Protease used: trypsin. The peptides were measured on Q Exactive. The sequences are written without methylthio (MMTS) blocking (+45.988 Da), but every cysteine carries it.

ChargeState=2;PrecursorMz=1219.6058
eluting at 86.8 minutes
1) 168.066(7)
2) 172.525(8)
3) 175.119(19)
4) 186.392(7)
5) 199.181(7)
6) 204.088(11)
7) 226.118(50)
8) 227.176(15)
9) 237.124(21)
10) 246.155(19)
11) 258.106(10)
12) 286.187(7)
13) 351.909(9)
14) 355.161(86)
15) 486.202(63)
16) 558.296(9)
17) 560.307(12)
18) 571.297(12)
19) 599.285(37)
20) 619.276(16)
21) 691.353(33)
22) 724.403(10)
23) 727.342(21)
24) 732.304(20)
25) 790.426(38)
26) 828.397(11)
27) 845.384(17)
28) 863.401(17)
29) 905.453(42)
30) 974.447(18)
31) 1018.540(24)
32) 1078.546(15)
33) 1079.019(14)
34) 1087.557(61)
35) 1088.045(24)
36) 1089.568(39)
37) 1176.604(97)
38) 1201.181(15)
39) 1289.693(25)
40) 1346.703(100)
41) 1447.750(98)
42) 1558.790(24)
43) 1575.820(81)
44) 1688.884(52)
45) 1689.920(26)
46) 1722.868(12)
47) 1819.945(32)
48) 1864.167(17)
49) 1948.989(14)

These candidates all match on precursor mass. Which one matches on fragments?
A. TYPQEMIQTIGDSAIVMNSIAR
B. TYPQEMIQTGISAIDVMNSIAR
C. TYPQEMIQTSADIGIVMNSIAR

It is B, TYPQEMIQTGISAIDVMNSIAR.

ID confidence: very high
Labelled peaks: 175.119 (y1) | 226.118 (int. PQ) | 237.124 (a2) | 246.155 (y2) | 355.161 (int. PQE) | 486.202 (int. PQEM) | 560.307 (y5) | 599.285 (int. PQEMI) | 619.276 (b5) | 691.353 (y6) | 727.342 (int. PQEMIQ) | 732.304 (b6-H2O) | 790.426 (y7) | 845.384 (b7-H2O) | 863.401 (b7) | 905.453 (y8) | 974.447 (b8-NH3) | 1018.540 (y9) | 1078.546 (y20-H2O²⁺) | 1079.019 (y20-NH3²⁺) | 1087.557 (y20²⁺) | 1089.568 (y10) | 1176.604 (y11) | 1289.693 (y12) | 1346.703 (y13) | 1447.750 (y14) | 1558.790 (y15-NH3) | 1575.820 (y15) | 1688.884 (y16) | 1819.945 (y17) | 1948.989 (y18)